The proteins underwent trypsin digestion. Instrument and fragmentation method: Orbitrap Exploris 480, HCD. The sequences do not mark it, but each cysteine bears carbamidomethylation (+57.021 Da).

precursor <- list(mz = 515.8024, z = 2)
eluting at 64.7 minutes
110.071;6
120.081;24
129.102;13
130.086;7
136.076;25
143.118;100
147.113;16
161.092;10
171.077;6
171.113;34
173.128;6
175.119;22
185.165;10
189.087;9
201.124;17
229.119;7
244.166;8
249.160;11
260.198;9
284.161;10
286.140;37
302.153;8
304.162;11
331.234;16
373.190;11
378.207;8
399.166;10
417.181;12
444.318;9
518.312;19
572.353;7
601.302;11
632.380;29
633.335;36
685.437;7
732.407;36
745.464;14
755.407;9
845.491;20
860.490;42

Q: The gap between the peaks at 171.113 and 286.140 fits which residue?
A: The interval measures 115.027 and matches aspartate (D), residue mass 115.027.

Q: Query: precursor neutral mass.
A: It is 1029.590 Da, since (m/z − 1.00728) × 2 gives that value.

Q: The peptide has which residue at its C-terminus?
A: K, that is, lysine.

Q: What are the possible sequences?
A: {"AVDLGMIALK": "firm"}

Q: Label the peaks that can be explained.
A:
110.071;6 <n/a>
120.081;24 <n/a>
129.102;13 <y1-H2O>
130.086;7 <y1-NH3>
136.076;25 <n/a>
143.118;100 <a2>
147.113;16 <y1>
161.092;10 <n/a>
171.077;6 <n/a>
171.113;34 <b2>
173.128;6 <n/a>
175.119;22 <n/a>
185.165;10 <n/a>
189.087;9 <n/a>
201.124;17 <int(DL-CO)>
229.119;7 <int(DL)>
244.166;8 <n/a>
249.160;11 <n/a>
260.198;9 <y2>
284.161;10 <n/a>
286.140;37 <b3>
302.153;8 <int(LGM)>
304.162;11 <n/a>
331.234;16 <y3>
373.190;11 <int(GMIA)>
378.207;8 <n/a>
399.166;10 <n/a>
417.181;12 <int(DLGM)>
444.318;9 <y4>
518.312;19 <n/a>
572.353;7 <n/a>
601.302;11 <n/a>
632.380;29 <y6>
633.335;36 <n/a>
685.437;7 <n/a>
732.407;36 <n/a>
745.464;14 <y7>
755.407;9 <n/a>
845.491;20 <n/a>
860.490;42 <y8>

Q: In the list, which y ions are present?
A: y1, y2, y3, y4, y6, y7 and y8.

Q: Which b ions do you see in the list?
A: b2 and b3.

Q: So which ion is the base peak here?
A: At m/z 143.118 the ion is a2, which denotes the first 2 residues (AV), charge 1+, minus CO.